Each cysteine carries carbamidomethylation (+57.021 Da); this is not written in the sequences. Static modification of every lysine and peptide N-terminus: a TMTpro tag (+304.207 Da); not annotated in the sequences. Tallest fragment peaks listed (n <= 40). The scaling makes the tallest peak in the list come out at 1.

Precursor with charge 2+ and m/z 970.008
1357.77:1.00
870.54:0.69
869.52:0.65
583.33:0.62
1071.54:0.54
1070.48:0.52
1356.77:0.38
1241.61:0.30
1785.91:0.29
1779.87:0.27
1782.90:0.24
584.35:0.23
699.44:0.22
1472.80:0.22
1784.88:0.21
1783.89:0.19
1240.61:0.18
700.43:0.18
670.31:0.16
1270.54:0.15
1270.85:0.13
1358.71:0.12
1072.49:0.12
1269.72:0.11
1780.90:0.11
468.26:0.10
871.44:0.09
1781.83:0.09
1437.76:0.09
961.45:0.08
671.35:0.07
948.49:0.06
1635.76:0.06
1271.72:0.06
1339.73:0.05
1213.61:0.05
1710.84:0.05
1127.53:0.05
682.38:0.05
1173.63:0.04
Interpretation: YDSPTSDGLPVTGIGR, good, 90%
Mods: only the fixed ones
Backbone bonds with an ion: 7 of 15
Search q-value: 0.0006
Observed mass: 1938.001 Da
Stretches of unproven order: P4-T5, S6-D7, P10-R16
Annotation:
m/z 699.44: y7
m/z 869.52: y9
m/z 1071.54: y11
m/z 1269.72: y13
m/z 1356.77: y14
m/z 468.26: b1
m/z 583.33: b2
m/z 670.31: b3
m/z 1070.48: b7
m/z 1127.53: b8
m/z 1240.61: b9
m/z 682.38: y7-NH3
m/z 1339.73: y14-NH3
m/z 671.35: b3 13C
m/z 1072.49: y11 13C

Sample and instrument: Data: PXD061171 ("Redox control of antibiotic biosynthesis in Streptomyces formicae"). Taxon: Streptomyces formicae. Recorded for this sample: material: whole-cell biomass; medium: SFM agar; time: 5 days growth. Protease: trypsin. Acquired on Orbitrap Eclipse with CID. Fragment tolerance: 0.5 m/z.